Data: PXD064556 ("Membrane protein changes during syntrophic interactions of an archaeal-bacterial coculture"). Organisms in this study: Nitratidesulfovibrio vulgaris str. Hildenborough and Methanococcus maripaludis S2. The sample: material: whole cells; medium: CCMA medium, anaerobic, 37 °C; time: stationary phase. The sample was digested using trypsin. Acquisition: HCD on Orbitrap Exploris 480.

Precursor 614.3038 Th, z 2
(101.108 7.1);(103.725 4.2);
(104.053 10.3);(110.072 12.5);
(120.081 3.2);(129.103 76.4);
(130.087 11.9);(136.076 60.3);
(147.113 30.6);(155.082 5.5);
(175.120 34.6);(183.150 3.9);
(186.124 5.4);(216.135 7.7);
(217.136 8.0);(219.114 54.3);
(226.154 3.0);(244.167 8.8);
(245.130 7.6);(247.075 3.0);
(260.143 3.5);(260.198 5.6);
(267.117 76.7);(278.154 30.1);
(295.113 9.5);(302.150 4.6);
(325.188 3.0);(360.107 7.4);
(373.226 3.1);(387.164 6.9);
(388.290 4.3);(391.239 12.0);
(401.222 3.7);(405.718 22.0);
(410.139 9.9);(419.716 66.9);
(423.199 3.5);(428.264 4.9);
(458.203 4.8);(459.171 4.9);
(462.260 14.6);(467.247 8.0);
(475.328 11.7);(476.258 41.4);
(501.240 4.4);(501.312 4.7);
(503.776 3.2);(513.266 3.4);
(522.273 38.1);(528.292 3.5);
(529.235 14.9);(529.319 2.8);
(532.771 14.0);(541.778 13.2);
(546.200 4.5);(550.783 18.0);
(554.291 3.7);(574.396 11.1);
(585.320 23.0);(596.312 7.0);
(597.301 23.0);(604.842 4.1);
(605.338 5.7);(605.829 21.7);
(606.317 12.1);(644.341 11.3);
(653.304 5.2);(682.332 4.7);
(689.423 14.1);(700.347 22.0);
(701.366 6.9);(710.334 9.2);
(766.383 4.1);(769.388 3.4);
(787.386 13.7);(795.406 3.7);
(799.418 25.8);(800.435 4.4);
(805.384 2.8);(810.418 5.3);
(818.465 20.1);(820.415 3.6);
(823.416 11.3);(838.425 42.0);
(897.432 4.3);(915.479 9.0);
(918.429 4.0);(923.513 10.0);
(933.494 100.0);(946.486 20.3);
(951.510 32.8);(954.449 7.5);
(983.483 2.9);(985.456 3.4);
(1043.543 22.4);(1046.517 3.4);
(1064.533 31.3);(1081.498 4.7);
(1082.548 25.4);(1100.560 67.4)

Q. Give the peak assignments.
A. y_1 +K 147.113, y_2 +I 260.198, y_3 +K 388.290, y_4 +S 475.328, y_5 +V 574.396, y_6 +D 689.423, y_7 +E 818.465, y_8 +D 933.494, y_8^2+ 467.247, y_9 +M 1064.533, y_9^2+ 532.771, b_2 +YM 295.113, b_3 +D 410.139, b_9 1081.498, y_1-H2O 129.103, y_1-NH3 130.087, y_7-NH3^2+ 401.222, y_8-H2O 915.479, y_9-H2O 1046.517, a_2 267.117, int DED 360.107, int DEDV 459.171, immonium K 101.108, immonium M 104.053, immonium Y 136.076

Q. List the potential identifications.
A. YMDEDVSKIK
Confidence: 0.99
Further peaks fit a co-eluting peptide: KGPFVDGHLMK (2+, m/z 614.83): b_2 186.124, y_2 278.154, y_3 391.239, b_5 529.319, y_5 585.320, b_6 644.341, y_6 700.347, b_7 701.366, y_7 799.418, b_8 838.425, y_8 946.486, b_9 951.510, y_9 1043.543, b_10 1082.548, y_10 1100.560